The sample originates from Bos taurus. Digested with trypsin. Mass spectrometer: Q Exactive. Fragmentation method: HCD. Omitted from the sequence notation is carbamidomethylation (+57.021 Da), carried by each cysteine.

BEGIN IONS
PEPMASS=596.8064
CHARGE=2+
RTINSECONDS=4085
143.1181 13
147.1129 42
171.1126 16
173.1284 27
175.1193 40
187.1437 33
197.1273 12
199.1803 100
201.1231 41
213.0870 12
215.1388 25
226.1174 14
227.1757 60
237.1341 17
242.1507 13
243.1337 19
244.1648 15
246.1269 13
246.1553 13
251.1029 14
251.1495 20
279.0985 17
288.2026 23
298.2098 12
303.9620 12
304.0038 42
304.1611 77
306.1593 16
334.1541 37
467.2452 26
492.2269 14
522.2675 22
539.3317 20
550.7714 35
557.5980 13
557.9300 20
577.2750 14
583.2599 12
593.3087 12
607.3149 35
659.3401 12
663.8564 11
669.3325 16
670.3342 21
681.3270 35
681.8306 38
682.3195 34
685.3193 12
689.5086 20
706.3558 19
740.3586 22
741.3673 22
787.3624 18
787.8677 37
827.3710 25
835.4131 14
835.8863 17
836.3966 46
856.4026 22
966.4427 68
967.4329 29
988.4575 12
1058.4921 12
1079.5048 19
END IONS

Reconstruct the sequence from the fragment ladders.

The precursor at m/z 596.8064, charge 2+, has a neutral mass of 1191.598 Da.

Start at 19.018 (water plus a proton) and follow the y series from the C-terminus:
y1 175.1193: +156.1015 = R
y2 306.1593: +131.0400 = M
y? 492.2269: +186.0676 = tentatively W, or A + D, or E + G, order unknown
y? 706.3558: +214.1289 = tentatively L/I + T, order unknown
y? 835.4131: +129.0573 = E
y? 966.4427: +131.0296 = M
MH+ exceeds the last y ion by 226.16, corresponding to possibly L/I + L/I

Combined: (226.16 Da)ME(214.1289 Da)(186.0676 Da)MR. These steps give only the mass of each gap.

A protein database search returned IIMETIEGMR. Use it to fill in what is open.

Gap 226.16 -> II (226.168)
Gap 214.1289 -> TI (214.132)
Gap 186.0676 -> EG (186.064)
Calculated mass 1191.599 Da; observed 1191.598 Da.

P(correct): 99%
Explained peaks: 175.1193 (y1), 199.1803 (a2), 227.1757 (b2), 306.1593 (y2), 492.2269 (y4), 706.3558 (y6), 835.4131 (y7), 966.4427 (y8)